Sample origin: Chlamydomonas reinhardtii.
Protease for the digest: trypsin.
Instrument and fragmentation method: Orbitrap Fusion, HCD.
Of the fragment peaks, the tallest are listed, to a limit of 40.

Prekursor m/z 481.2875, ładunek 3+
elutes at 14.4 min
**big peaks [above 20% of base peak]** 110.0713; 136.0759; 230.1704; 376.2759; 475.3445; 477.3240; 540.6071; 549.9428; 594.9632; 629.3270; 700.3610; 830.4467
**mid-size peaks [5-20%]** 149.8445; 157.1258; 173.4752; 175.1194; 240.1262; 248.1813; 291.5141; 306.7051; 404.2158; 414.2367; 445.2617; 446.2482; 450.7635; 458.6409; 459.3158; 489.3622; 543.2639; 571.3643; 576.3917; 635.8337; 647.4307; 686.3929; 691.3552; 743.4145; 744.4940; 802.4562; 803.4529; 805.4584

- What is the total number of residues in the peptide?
  Peptide length = 9 residues.

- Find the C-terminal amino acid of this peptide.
  Residue: lysine (K).

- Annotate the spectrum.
  immonium H = 110.07; cleaved tag = 230.17; y3^2 = 306.71; y1 = 376.28; y2 = 475.34; b3 = 571.36; b4 = 686.39; b5 = 743.41; a6 = 802.46; b6 = 830.45

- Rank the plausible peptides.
  [+229.1629]-LIN[+0.9840]DGSHVK[+229.1629] (good, 95%)

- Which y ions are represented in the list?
  y1, y2 and y3.

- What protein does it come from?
  Uncharacterized protein (CHLRE_09g388200v5, A8IZK3), residues 190 to 198.

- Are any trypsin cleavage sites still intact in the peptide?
  Missed cleavages: none.